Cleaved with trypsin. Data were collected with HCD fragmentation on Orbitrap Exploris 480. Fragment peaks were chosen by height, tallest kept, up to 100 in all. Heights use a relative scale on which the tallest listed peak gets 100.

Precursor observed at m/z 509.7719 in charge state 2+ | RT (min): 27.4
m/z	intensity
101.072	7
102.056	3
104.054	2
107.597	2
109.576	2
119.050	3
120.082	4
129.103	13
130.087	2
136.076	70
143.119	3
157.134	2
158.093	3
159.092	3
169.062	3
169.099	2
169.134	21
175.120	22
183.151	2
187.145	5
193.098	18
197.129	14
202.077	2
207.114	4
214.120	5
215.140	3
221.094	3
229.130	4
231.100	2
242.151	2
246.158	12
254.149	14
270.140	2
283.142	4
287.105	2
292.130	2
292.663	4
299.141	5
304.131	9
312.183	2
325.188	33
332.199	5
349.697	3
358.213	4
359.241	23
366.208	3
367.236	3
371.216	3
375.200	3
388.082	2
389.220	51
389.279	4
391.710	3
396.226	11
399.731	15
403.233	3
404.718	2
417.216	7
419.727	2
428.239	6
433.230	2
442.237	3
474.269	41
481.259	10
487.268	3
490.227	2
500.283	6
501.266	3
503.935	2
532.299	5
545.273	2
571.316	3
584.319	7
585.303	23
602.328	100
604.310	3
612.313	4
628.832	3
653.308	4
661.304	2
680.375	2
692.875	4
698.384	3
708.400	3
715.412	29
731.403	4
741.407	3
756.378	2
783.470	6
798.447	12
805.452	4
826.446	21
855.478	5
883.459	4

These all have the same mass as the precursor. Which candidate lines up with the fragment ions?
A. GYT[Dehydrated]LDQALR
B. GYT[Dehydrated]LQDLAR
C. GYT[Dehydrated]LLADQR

Answer: B
Matched b and y ions by option: 11 for A, 14 for B and 10 for C.

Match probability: 0.90
Peak assignments: {"175.120": "y1", "246.158": "y2", "359.241": "y3", "474.269": "y4", "602.328": "y5", "715.412": "y6", "358.213": "y6(2+)", "798.447": "y7", "399.731": "y7(2+)", "481.259": "y8(2+)", "221.094": "b2", "304.131": "b3", "417.216": "b4", "545.273": "b5", "158.093": "y1-NH3", "229.130": "y2-NH3", "584.319": "y5-H2O", "585.303": "y5-NH3", "292.663": "y5-H2O(2+)", "698.384": "y6-NH3", "349.697": "y6-NH3(2+)", "193.098": "a2", "389.220": "a4", "169.134": "internal-T[Dehydrated]L-CO", "197.129": "internal-T[Dehydrated]L", "242.151": "internal-LQ", "325.188": "internal-T[Dehydrated]LQ", "101.072": "Imm-Q", "136.076": "Imm-Y"}